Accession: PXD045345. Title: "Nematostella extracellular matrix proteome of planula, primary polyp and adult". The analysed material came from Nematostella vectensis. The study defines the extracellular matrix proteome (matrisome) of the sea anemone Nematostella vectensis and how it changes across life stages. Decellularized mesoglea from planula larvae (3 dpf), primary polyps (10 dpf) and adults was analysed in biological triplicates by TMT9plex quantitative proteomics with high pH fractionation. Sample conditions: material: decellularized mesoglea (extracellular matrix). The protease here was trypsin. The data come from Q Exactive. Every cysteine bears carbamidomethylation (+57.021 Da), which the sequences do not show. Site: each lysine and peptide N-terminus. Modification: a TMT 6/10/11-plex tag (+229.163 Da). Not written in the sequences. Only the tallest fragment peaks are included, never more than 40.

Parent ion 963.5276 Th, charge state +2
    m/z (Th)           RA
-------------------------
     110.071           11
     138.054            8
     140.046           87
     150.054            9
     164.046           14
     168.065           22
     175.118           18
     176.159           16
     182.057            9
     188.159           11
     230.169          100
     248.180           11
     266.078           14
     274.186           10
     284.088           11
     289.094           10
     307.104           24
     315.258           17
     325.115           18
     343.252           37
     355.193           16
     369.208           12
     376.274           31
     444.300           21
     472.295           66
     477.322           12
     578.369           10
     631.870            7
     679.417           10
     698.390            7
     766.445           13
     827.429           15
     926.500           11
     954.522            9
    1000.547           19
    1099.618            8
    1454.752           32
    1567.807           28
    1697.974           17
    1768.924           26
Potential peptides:
- LEPEEVSFSTTTK (prob. 99%)
Mods: only the fixed ones
Monoisotopic mass: 1925.0399 Da
Precursor mass error: +0.4 ppm
Cleavages seen: 10 of 12
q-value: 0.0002
From protein: Multidrug resistance-associated protein 1-like (NEMVEDRAFT_v1g216377, A7SRM9)
Protein's organism: Nematostella vectensis
Observed mass: 1925.041 Da
Order taken from the database: P3-E4, S7-F8
Labelled peaks:
ion	m/z
intact tag	230.169
a1	315.258
b1	343.252
y1	376.274
a2	444.300
b2	472.295
y2	477.322
y3	578.369
y4	679.417
b4	698.390
y5	766.445
b5	827.429
b6	926.500
prec-18(2+)	954.522
y7	1000.547
y8	1099.618
y11	1454.752